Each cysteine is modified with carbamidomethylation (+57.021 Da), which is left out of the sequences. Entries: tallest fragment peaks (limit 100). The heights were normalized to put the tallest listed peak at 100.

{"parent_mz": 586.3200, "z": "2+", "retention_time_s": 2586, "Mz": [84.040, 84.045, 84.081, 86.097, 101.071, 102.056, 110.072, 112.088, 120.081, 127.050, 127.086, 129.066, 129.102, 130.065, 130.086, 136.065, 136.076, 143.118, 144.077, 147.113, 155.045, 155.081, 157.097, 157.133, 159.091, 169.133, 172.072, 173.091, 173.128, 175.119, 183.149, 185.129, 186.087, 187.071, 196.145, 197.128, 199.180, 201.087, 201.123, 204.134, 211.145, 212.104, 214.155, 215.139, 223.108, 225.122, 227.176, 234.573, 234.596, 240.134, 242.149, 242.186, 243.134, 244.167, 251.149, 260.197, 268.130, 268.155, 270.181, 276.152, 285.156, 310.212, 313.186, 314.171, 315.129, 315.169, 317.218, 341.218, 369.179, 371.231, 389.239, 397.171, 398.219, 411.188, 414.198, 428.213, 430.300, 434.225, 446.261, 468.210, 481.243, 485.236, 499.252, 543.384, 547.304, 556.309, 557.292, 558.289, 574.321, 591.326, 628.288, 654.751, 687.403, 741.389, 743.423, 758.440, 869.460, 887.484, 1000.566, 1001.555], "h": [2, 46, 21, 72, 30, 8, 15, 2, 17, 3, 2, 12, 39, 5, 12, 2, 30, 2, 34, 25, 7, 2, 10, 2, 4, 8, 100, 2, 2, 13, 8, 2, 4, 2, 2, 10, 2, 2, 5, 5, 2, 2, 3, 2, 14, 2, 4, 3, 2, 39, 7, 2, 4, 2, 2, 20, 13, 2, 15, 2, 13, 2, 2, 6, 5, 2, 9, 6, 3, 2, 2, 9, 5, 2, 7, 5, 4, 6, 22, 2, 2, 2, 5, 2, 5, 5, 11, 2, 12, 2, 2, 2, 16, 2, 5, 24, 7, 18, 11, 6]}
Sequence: [+43.0058]-QIEALQGELK (confidence 99%)
PTMs: carbamylation on the N-terminus | Calculated mass: 1170.6245 Da | Error: +0.8 ppm | Explained intensity: 65% | Bonds covered: 9 of 9 | Protein's organism: Homo sapiens | Precursor neutral mass: 1170.625 Da | Stretches of unproven order: none
Identified fragments: 147.113 -> y1, 260.197 -> y2, 389.239 -> y3, 446.261 -> y4, 574.321 -> y5, 687.403 -> y6, 758.440 -> y7, 887.484 -> y8, 1000.566 -> y9, 172.072 -> b1, 285.156 -> b2, 414.198 -> b3, 485.236 -> b4, 129.102 -> y1-H2O, 130.086 -> y1-NH3, 242.186 -> y2-H2O, 371.231 -> y3-H2O, 556.309 -> y5-H2O, 557.292 -> y5-NH3, 268.130 -> b2-NH3, 397.171 -> b3-NH3, 468.210 -> b4-NH3, 144.077 -> a1, 157.133 -> int(AL-CO), 173.091 -> int(EA-CO), 185.129 -> int(AL), 186.087 -> int(QG), 187.071 -> int(GE), 201.087 -> int(EA), 214.155 -> int(LQ-CO), 215.139 -> int(IE-CO), 225.122 -> int(IE-H2O), 242.149 -> int(LQ), 243.134 -> int(IE), 313.186 -> int(ALQ), 314.171 -> int(IEA), 315.129 -> int(QGE), 428.213 -> int(LQGE), 84.045 -> imm E-H2O, 84.081 -> imm K-NH3, 86.097 -> imm L/I, 101.071 -> imm Q, 102.056 -> imm E

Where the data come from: Sample from Homo sapiens. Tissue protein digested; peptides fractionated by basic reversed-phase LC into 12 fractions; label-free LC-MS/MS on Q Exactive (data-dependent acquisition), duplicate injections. Experimental condition: material: lung tissue; clinical group: lung squamous cell carcinoma tumor; method: label-free LC-MS/MS, Q Exactive, basic reversed-phase fractionation; fraction: bRPLC fraction 06. The digestion used trypsin. MS2 fragmentation method: HCD.